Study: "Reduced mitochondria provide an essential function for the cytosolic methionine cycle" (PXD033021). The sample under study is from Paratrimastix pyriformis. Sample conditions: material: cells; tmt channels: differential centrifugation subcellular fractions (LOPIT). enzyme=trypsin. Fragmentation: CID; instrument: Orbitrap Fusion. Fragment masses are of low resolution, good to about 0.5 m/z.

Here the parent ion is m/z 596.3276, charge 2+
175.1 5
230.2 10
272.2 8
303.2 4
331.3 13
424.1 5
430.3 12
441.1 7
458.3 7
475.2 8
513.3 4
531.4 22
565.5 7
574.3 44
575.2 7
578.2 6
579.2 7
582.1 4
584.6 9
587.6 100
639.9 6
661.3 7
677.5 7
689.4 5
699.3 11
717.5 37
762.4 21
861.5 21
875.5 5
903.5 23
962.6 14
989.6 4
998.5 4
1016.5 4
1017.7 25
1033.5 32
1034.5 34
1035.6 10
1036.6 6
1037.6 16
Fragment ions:
175.1: y1
475.2: y3
661.3: y4
762.4: y5
861.5: y6
331.3: b1
430.3: b2
531.4: b3
717.5: b4
903.5: b5
1017.7: b6
272.2: y2-NH3
458.3: y3-NH3
513.3: b3-H2O
699.3: b4-H2O
303.2: a1
689.4: a4
875.5: a5
989.6: a6
587.6: prec-H2O^2
Peptide: (tmt)-TVTWWNR, probability 0.99
Modified residues: a TMT 6/10/11-plex tag on the N-terminus | Molecular formula: C53[13C]4H83N14[15N]O13 | Cleavages seen: 6 of 6 | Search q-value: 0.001 | Residues the ladder does not order: none